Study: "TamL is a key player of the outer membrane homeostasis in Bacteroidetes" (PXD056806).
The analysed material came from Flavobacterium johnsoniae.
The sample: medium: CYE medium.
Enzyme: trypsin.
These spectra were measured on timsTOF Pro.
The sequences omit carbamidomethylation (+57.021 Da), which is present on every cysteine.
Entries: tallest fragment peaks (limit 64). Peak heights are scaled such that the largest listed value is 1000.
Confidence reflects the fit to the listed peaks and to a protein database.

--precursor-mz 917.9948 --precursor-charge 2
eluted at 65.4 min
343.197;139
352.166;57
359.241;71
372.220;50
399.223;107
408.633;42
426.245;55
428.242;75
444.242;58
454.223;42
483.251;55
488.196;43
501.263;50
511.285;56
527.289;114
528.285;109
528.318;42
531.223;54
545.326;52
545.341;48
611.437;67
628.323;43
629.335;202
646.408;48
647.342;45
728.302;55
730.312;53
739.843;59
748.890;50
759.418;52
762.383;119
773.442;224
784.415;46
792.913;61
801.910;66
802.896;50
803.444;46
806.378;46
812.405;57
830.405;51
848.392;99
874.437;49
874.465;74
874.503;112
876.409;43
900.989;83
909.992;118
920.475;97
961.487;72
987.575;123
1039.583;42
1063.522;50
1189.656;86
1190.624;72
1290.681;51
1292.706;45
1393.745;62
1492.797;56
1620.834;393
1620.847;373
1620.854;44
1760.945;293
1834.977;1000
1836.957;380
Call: TLQTTTN[Deamidated]SITEVSVLAR
Estimated probability: 95%
Next best: none
Modified residues: deamidation on N7
Formula: C77H135N21O30
Precursor mass error: +3.6 ppm
Bonds covered: 10 of 16
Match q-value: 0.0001
From protein: Hypothetical lipoprotein (Fjoh_1407, A5FK33)
Location: 92-108
Taxon: Flavobacterium johnsoniae
Precursor neutral mass: 1833.975 Da
Residues whose order the peaks leave open: T1-L2, N7-S8, E11-V12, S13-V14, L15-R17
Fragment ions: 343.197 b3 | 359.241 y3 | 444.242 b4 | 527.289 b5-H2O | 528.318 y5-NH3 | 545.341 y5 | 628.323 b6-H2O | 773.442 y7 | 801.910 y15-H2O++ | 830.405 b8-H2O | 848.392 b8 | 874.503 y8 | 961.487 b9 | 987.575 y9 | 1189.656 y11 | 1290.681 y12 | 1492.797 y14 | 1620.847 y15 | 1834.977 parent